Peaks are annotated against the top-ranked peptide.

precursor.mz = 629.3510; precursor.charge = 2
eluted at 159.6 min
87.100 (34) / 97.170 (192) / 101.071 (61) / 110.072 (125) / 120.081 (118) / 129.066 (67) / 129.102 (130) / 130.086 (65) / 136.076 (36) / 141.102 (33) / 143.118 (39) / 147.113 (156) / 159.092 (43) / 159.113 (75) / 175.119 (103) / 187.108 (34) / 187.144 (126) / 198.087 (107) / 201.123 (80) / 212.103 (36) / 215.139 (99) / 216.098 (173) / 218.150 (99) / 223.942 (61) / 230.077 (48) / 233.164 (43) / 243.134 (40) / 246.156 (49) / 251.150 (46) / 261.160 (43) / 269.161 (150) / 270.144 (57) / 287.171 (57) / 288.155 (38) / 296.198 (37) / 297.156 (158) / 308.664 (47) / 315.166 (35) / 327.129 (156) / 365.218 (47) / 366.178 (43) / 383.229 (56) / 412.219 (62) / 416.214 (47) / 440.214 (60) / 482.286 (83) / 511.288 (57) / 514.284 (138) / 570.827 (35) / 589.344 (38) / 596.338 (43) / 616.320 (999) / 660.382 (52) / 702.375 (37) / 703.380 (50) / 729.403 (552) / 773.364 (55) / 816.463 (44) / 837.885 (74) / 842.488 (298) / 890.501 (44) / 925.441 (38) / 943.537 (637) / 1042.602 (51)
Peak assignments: a2 101.071, b2 129.066, imm(W) 159.092, internal-SV-CO 159.113, y1 175.119, internal-SV 187.108, internal-TL-CO 187.144, b3-H2O 198.087, internal-VT 201.123, internal-TL 215.139, b3 216.098, y2 246.156, internal-SVT-H2O 270.144, a4 287.171, internal-SVT 288.155, b4-H2O 297.156, b4 315.166, b5 416.214, b6-H2O 511.288, y5 616.320, y6 729.403, y7 842.488, y8 943.537, y9 1042.602
Top candidate: GASVTLLPWSAR
Probability correct: 99%
Mods: none
Theoretical neutral mass: 1256.6877 Da
Intensity explained: 59%
Bonds covered: 8 of 11
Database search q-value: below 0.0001
Source protein: Multifunctional protein r (r, P05990)
Organism: Drosophila melanogaster
Residues whose order the peaks leave open: G1-A2, P8-S10

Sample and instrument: This sample is of Drosophila melanogaster origin. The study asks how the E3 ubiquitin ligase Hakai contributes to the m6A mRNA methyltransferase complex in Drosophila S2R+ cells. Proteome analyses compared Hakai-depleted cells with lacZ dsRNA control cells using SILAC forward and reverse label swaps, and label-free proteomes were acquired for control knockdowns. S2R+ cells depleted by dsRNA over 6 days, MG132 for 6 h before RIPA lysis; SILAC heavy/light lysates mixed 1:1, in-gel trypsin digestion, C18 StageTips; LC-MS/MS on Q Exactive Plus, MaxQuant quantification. The digestion used trypsin. Spectra from Q Exactive Plus, fragmentation method HCD.